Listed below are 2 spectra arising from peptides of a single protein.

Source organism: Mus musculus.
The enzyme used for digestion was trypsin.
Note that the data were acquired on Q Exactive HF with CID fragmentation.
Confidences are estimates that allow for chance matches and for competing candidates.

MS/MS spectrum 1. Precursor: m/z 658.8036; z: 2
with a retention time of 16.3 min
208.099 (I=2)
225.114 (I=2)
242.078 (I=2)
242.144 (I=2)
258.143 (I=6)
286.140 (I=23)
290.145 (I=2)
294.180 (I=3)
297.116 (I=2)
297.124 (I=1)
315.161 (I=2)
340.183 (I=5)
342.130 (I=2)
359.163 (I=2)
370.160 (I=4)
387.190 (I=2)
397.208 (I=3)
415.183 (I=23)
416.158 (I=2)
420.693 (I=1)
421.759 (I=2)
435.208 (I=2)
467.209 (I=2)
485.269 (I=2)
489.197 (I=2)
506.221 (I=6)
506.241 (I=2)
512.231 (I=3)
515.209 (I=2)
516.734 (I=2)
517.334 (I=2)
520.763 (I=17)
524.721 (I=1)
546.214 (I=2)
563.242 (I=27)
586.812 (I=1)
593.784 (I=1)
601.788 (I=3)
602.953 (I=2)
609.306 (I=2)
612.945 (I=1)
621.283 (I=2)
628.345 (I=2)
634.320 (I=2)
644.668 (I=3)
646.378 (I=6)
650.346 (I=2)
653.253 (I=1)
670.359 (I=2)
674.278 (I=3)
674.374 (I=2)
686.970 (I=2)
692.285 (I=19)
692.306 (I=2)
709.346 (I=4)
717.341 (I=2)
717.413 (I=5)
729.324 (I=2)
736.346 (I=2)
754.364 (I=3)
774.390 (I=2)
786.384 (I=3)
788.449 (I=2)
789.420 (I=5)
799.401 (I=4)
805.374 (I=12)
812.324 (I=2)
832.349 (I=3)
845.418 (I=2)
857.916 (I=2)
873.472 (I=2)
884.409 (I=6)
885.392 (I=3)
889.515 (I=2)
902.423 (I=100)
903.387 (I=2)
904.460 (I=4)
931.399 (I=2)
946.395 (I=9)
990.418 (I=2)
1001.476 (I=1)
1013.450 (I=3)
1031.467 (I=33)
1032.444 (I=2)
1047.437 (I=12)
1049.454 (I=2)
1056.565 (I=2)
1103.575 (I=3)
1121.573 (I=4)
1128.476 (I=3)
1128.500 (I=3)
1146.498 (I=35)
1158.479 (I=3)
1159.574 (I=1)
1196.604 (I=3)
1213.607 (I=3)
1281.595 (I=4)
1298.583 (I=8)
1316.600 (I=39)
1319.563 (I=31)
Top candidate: (cam)-IDEPLEGSEDR (high, 85%)
Annotation: a2 at 258.14, b2 at 286.14, y2 at 290.15, internal DEP at 342.13, a3 at 387.19, internal PLEG at 397.21, b3 at 415.18, y4-NH3 at 489.20, y4 at 506.22, b4 at 512.23, y5-NH3 at 546.21, y5 at 563.24, y6-H2O at 674.28, y6 at 692.29, b6-H2O at 736.35, b6 at 754.36, y7 at 805.37, y8-H2O at 884.41, y8-NH3 at 885.39, y8 at 902.42, y9-H2O at 1013.45, y9 at 1031.47, y10-H2O at 1128.48, y10 at 1146.50, parent at 1316.60

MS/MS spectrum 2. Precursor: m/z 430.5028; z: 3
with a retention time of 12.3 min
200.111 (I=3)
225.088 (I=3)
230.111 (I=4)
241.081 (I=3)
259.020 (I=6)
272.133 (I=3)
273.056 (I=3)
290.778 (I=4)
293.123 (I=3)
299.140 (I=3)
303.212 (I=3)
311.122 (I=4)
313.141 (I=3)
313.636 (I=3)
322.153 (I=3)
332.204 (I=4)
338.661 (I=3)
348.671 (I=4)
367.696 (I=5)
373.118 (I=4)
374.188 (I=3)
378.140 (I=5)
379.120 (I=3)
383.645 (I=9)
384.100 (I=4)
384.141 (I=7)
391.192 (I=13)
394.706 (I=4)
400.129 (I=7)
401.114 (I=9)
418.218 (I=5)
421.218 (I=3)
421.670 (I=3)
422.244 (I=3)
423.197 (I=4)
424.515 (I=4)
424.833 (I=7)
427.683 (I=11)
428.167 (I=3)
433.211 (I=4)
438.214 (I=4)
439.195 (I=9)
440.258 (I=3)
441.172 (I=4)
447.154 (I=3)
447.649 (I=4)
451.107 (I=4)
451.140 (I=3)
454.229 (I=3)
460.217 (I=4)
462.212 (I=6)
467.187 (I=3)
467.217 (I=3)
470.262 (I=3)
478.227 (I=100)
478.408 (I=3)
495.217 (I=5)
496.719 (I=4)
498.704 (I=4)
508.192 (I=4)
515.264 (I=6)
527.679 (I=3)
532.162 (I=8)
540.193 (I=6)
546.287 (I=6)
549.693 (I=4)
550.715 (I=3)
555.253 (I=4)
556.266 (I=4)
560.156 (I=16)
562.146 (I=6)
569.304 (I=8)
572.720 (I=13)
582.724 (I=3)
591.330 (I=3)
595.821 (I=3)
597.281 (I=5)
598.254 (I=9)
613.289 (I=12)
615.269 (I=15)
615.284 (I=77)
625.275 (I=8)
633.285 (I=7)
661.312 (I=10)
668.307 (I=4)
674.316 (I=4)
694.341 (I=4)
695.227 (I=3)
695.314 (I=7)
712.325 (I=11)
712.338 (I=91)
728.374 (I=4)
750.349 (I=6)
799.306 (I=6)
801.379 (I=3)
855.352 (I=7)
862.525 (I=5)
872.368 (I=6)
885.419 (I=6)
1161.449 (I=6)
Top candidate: QEC(cam)C(cam)PHSTDR (very high, 99%)
Annotation: a2 at 230.11, b2-NH3 at 241.08, y2-H2O at 272.13, y5-H2O++ at 299.14, internal PHS at 322.15, y3 at 391.19, b3-H2O at 400.13, b3-NH3 at 401.11, internal PHST at 423.20, parent-NH3+++ at 424.83, y7-H2O++ at 427.68, internal HSTD at 441.17, y4-H2O at 460.22, y4 at 478.23, y8-NH3++ at 508.19, b4-H2O at 560.16, y5-H2O at 597.28, y5-NH3 at 598.25, y5 at 615.28, y6-NH3 at 695.31, y6 at 712.34, y7-NH3 at 855.35, y7 at 872.37, y9 at 1161.45

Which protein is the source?
Heterogeneous nuclear ribonucleoprotein K (Hnrnpk, P61979).

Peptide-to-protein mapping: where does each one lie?
QECCPHSTDR (182-191), IDEPLEGSEDR (423-433).

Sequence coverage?
The protein has 463 residues and they cover 21 of them (5%).